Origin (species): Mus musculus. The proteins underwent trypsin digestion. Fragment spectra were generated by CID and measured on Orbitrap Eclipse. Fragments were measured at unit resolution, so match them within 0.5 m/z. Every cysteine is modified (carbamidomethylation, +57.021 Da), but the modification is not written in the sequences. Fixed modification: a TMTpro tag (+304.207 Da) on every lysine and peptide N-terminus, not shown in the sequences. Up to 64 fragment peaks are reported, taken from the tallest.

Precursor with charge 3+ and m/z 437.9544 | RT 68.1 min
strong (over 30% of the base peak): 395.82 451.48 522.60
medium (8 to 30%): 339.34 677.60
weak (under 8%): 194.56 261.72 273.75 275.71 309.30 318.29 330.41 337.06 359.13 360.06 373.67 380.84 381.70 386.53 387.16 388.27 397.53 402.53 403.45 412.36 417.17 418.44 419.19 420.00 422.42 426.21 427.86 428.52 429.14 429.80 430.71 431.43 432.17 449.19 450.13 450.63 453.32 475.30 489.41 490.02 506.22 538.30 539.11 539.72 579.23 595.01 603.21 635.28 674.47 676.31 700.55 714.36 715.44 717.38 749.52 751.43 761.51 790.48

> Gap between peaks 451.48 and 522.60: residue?
A residue mass of 71.04, that of alanine (A), matches the observed gap of 71.12.

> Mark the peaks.
451.48 [y1+], 522.60 [y2+], 418.44 [b1+], 677.60 [b4+], 339.34 [b4++], 395.82 [b5++], 330.41 [b4-H2O++], 422.42 [b6-H2O++]

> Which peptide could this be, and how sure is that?
LTSAIAK - fairly high

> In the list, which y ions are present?
y1 and y2.

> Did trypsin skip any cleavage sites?
No.